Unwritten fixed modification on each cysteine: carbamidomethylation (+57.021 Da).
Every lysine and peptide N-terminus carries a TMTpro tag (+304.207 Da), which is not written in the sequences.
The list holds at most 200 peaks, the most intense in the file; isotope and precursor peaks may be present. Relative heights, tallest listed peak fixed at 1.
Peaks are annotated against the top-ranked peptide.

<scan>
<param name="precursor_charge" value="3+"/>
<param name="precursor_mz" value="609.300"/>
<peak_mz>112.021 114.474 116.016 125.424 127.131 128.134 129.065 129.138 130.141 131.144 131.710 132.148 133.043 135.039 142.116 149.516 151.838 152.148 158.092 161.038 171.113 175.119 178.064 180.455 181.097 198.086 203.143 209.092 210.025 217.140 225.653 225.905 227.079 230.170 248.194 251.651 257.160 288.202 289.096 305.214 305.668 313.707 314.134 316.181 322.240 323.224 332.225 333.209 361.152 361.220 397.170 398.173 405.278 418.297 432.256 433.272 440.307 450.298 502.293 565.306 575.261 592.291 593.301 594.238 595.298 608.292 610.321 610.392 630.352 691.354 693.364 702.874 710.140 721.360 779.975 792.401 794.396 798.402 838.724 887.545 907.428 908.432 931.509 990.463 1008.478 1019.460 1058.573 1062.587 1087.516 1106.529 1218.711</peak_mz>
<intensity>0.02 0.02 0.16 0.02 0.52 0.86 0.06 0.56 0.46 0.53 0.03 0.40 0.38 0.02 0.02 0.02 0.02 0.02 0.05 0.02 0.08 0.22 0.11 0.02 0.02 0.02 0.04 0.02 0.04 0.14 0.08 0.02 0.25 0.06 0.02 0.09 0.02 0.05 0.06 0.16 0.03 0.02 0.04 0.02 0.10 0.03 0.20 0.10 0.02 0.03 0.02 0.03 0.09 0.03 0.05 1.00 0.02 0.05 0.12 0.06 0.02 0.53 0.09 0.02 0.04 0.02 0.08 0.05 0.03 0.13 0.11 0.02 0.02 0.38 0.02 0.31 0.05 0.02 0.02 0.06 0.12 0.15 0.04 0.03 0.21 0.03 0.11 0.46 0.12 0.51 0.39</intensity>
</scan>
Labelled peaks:
175.12,y1
361.22,y3
432.26,y4
592.29,y5
691.35,y6
792.40,y7
907.43,y8
1008.48,y9
433.27,b1
721.36,b3
158.09,y1-NH3
257.16,y2-NH3
575.26,y5-NH3
990.46,y9-H2O
1087.52,y10-H2O
405.28,a1
565.31,a2
693.36,a3
289.10,int CQ
314.13,int PTD
361.15,int TVC
133.04,Imm-C(cam)
305.21,cleaved tag
127.13,reporter
128.13,reporter
129.14,reporter
130.14,reporter
131.14,reporter
132.15,reporter
Best match: QCQPTDTVCASVR [confident]
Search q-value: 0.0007 | Neutral mass: 1824.878 Da

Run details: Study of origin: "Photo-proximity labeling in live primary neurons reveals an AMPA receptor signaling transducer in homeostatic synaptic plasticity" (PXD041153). Sample organism: Rattus norvegicus. Antibody-directed photo-proximity biotinylation in live neurons, streptavidin enrichment, digestion, TMT labelling and fractionation; nanoLC C18 120 min gradient on Orbitrap Exploris 480 with FAIMS (-50/-57/-64 V), positive DDA, HCD. Sample details: material: primary neurons. Protein cleavage by trypsin. Instrument = Orbitrap Exploris 480. Processing: isotope clusters collapsed and converted to charge 1; other peaks left as measured.